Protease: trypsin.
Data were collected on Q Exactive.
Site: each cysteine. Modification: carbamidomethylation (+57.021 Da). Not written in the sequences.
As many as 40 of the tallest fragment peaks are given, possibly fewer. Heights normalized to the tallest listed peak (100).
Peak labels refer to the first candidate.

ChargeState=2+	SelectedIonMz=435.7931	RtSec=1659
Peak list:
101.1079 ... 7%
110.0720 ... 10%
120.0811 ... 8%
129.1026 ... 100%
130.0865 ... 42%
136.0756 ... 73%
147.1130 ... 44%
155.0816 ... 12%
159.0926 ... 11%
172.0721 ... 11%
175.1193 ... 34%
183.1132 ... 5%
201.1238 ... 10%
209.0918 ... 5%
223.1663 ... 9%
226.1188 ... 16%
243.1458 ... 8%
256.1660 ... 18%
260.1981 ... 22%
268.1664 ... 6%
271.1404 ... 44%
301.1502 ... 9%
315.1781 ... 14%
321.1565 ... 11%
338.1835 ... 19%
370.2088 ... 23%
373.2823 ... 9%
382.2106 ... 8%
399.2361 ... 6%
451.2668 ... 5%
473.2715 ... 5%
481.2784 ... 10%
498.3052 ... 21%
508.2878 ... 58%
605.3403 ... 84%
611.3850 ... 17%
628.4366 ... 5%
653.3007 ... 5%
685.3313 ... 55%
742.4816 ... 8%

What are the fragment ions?
147.11 → y1+ +K
260.20 → y2+ +L
373.28 → y3+ +I
628.44 → y6+ +GVV
742.48 → y7+ +N
243.15 → b2+ +KN
399.24 → b4+ +GV
498.31 → b5+ +V
611.39 → b6+ +I
129.10 → y1-H2O+
130.09 → y1-NH3+
226.12 → b2-NH3+
382.21 → b4-NH3+
481.28 → b5-NH3+
101.11 → a1+
256.17 → internal-GVV
271.14 → internal-NGV
370.21 → internal-NGVV

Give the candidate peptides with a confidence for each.
KNGVVILK (confident)

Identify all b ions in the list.
b2, b4, b5 and b6.